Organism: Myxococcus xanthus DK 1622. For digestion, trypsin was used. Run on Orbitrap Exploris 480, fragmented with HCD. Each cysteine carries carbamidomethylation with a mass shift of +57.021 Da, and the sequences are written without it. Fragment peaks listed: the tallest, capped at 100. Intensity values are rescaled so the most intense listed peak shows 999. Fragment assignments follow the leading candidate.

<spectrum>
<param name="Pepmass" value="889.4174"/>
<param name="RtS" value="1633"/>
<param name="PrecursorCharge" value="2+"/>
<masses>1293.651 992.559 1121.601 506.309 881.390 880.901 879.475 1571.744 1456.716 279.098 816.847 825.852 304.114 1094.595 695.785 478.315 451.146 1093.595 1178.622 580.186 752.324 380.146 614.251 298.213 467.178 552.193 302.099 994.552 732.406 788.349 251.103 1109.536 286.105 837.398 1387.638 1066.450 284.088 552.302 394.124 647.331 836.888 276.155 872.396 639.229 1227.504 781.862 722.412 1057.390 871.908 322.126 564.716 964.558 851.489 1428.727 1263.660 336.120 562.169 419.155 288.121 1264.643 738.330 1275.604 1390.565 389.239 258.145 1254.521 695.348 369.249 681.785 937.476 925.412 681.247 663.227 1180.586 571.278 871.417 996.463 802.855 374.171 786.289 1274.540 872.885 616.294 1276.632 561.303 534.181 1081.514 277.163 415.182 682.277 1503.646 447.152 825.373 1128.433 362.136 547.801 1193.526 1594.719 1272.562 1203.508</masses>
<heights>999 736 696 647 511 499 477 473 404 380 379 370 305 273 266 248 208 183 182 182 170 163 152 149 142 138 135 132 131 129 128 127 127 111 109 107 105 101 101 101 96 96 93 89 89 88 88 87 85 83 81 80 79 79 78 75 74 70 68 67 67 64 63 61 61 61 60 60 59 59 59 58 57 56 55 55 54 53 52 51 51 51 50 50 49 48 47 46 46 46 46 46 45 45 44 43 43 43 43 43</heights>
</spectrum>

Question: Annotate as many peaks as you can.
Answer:
322.126: y3
786.289: y7
298.213: b3
369.249: b4
506.309: b5
732.406: b7
879.475: b8
992.559: b9
1121.601: b10
561.303: b10^2
1178.622: b11
1293.651: b12
647.331: b12^2
1456.716: b13
1571.744: b14
304.114: y3-18
467.178: y4-18
639.229: y6-18
1254.521: y11-18
788.349: y14-18^2
552.302: b10-18^2
478.315: a5
964.558: a9
1428.727: a13
880.901: precursor-17^2
251.103: internal DY-28
279.098: internal DY
284.088: internal EGD-18
302.099: internal EGD
336.120: internal GDY
362.136: internal YDT-18
374.171: internal PEF
380.146: internal YDT
394.124: internal DYD
415.182: internal IEGD
451.146: internal GDYD

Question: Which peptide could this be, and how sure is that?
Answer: AILAHPEFIEGDYDTS
Estimated probability: 99%
Also possible: none in contention